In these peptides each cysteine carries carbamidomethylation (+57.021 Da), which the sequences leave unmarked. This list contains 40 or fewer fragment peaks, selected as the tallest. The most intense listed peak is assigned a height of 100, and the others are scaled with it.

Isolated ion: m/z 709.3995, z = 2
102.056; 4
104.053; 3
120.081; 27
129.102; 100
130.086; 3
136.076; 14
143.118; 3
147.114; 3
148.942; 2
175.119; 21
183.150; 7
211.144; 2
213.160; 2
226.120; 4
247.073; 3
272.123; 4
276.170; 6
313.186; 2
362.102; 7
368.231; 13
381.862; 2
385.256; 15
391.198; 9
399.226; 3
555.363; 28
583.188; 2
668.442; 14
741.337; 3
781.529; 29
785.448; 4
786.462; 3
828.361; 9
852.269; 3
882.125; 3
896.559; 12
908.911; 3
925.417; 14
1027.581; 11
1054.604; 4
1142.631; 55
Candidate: FKDMDLIGIPIR - favoured, 75%; or FKDMDLIGLPIR - outside chance, 25%
Leucine and isoleucine cannot be told apart here.
Observed mass: 1416.784 Da
Peak assignments (top candidate):
102.056; 4 <?>
104.053; 3 <imm. M>
120.081; 27 <imm. F>
129.102; 100 <?>
130.086; 3 <?>
136.076; 14 <?>
143.118; 3 <?>
147.114; 3 <?>
148.942; 2 <?>
175.119; 21 <y_1>
183.150; 7 <internal IP-CO>
211.144; 2 <internal IP>
213.160; 2 <?>
226.120; 4 <?>
247.073; 3 <internal DM>
272.123; 4 <?>
276.170; 6 <b_2>
313.186; 2 <?>
362.102; 7 <internal DMD>
368.231; 13 <y_3-NH3>
381.862; 2 <?>
385.256; 15 <y_3>
391.198; 9 <b_3>
399.226; 3 <internal DLIG>
555.363; 28 <y_5>
583.188; 2 <?>
668.442; 14 <y_6>
741.337; 3 <?>
781.529; 29 <y_7>
785.448; 4 <?>
786.462; 3 <?>
828.361; 9 <?>
852.269; 3 <?>
882.125; 3 <?>
896.559; 12 <y_8>
908.911; 3 <?>
925.417; 14 <?>
1027.581; 11 <?>
1054.604; 4 <?>
1142.631; 55 <y_10>

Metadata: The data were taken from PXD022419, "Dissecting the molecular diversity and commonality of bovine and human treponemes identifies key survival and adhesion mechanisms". Sample conditions: material: cell pellet. Digested with trypsin. Acquired on Q Exactive.